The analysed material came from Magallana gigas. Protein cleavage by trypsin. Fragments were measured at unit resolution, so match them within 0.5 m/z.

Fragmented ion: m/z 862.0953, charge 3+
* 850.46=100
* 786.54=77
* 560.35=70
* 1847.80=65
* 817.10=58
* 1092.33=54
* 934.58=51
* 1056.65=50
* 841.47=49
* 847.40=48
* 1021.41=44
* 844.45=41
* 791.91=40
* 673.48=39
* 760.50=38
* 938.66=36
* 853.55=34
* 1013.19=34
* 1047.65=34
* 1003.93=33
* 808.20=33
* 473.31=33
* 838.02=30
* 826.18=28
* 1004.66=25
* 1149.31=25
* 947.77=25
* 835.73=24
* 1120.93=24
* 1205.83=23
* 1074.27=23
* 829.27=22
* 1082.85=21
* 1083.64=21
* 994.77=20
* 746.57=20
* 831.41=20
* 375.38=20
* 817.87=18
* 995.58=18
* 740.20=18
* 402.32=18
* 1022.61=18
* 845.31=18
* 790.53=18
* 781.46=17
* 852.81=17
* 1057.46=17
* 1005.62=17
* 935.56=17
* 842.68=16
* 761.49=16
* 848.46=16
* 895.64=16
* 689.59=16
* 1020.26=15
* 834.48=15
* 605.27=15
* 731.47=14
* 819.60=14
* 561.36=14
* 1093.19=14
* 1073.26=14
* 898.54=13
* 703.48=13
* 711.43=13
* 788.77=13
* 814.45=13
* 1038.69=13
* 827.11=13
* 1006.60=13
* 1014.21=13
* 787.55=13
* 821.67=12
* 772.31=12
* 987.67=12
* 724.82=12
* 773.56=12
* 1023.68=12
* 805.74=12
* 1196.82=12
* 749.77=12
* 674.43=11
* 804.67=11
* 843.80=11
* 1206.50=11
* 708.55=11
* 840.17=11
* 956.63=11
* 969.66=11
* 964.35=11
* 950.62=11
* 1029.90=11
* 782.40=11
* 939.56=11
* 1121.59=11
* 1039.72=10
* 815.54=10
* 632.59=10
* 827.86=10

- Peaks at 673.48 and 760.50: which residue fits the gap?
  The match is serine (S): gap 87.02, residue mass 87.03.

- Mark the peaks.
  402.32 is y4, 560.35 is y6 +SA, 673.48 is y7 +L, 760.50 is y8 +S, 847.40 is y9 +S, 934.58 is y10 +S, 1005.62 is y11 +A, 689.59 is b11++, 740.20 is b12++ +T, 790.53 is b13++ +T, 826.18 is b14++ +A, 956.63 is b17++ +SSS, 1013.19 is b18++ +L, 1092.33 is b20++ +SA, 1120.93 is b21++ +G, 1149.31 is b22++ +G, 1205.83 is b23++ +I, 853.55 is b7-H2O, 817.10 is b14-H2O++, 1196.82 is b23-H2O++, 473.31 is y5 or b4, 781.46 is b13-H2O++ or y22+++, 1047.65 is b19-H2O++ or y20-H2O++, 1056.65 is y20++ or b19++, 561.36 is y6 13C, 674.43 is y7 13C, 761.49 is y8 13C, 848.46 is y9 13C, 1006.60 is y11 13C

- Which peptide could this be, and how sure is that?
  - EIMVIERDPMYTTASSSLSAGGIR, near certain, 99%

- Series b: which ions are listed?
  b11, b12, b13, b14, b17, b18, b20, b21, b22 and b23.

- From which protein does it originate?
  FAD-dependent oxidoreductase domain-containing protein 1 (A0A8W8LD85), residues 74 to 97; the same sequence is also encoded elsewhere (other genes: 2).